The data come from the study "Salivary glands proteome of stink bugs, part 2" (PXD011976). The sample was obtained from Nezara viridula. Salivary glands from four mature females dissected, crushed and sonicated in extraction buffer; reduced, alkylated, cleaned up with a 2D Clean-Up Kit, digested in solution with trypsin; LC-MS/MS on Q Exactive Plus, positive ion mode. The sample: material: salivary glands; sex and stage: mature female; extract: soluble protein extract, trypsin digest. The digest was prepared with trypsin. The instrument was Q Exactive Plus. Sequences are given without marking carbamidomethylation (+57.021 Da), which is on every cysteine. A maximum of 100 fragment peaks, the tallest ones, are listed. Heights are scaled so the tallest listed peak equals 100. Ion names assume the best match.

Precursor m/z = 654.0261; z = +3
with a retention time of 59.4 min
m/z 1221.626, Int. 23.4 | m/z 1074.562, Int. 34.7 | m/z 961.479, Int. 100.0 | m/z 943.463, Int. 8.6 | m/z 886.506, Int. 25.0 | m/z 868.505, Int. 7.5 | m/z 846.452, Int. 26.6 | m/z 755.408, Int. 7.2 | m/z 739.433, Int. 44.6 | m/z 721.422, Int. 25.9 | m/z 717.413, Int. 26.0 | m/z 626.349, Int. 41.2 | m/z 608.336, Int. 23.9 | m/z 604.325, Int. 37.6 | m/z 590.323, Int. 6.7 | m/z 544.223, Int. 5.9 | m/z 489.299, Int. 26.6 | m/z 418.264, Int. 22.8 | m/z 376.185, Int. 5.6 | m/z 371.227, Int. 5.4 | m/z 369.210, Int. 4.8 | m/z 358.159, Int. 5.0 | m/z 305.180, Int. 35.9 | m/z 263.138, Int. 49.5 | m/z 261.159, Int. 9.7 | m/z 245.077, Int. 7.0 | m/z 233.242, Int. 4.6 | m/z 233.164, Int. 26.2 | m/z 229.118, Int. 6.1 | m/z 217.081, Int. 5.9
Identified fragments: 305.18 [y3] | 418.26 [y4] | 489.30 [y5] | 604.33 [y6] | 717.41 [y7] | 846.45 [y8] | 961.48 [y9] | 1074.56 [y10] | 1221.63 [y11] | 626.35 [b6] | 739.43 [b7] | 886.51 [b8] | 943.46 [y9-H2O] | 608.34 [b6-H2O] | 721.42 [b7-H2O] | 217.08 [DE-CO internal] | 229.12 [ID internal] | 233.16 [IF-CO internal] | 245.08 [DE internal] | 261.16 [IF internal] | 358.16 [IDE internal] | 369.21 [SPAI internal] | 376.19 [FID internal]
Suggested sequence: EKSPAIIFIDELDAIGTK
How sure: 99%
Not ruled out: nothing close
Modified residues: none
Formula: C89H146N20O29
Theoretical neutral mass: 1959.0565 Da
Mass error: +0.0 ppm
Intensity explained: 87%
Cleavages seen: 10 of 17
Protein: AAA+ ATPase domain-containing protein (NEZAVI_LOCUS3951, A0A9P0E7W7)
Location: 268-285